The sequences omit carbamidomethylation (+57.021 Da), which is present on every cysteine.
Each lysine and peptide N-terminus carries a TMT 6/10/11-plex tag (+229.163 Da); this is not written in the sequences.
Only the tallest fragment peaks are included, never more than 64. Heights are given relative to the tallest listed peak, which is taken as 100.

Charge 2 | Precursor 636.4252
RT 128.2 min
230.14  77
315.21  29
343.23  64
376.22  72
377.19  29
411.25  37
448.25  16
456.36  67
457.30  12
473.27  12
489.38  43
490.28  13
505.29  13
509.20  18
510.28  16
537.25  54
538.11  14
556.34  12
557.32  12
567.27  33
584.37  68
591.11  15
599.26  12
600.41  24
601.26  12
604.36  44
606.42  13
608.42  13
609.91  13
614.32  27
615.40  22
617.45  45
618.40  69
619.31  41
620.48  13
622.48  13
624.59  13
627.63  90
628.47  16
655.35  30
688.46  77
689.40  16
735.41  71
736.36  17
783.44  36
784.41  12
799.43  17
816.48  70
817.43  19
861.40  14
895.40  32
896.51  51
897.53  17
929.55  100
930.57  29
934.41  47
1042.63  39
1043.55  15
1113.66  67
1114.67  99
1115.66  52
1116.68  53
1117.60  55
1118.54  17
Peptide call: LLQAQLK - 99%
PTMs: only the fixed ones
Chemical formula: C53[13C]8H108N12[15N]2O14
Monoisotopic mass: 1270.8379 Da
Mass error: -1.6 ppm
Matched intensity: 45%
Protein: Myosin-7B (Myh7b, A2AQP0)
Residues: 1652-1658
Protein's organism: Mus musculus
Stretches of unproven order: none
Peak assignments: 376.22 (y1+); 489.38 (y2+); 617.45 (y3+); 688.46 (y4+); 816.48 (y5+); 929.55 (y6+); 343.23 (b1+); 456.36 (b2+); 584.37 (b3+); 655.35 (b4+); 783.44 (b5+); 896.51 (b6+); 600.41 (y3-NH3+); 799.43 (y5-NH3+); 315.21 (a1+); 556.34 (a3+); 627.63 (p-H2O++); 457.30 (b2+ iso1); 490.28 (y2+ iso1); 601.26 (y3-NH3+ iso1); 689.40 (y4+ iso1); 784.41 (b5+ iso1); 817.43 (y5+ iso1); 897.53 (b6+ iso1); 930.57 (y6+ iso1)

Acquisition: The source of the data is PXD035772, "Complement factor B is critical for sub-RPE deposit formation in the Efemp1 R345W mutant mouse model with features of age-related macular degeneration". Species sampled: Mus musculus. The protein sample was treated with trypsin for digestion. Fragmentation: CID; instrument: Orbitrap Fusion Lumos. Fragment tolerance: 0.5 m/z.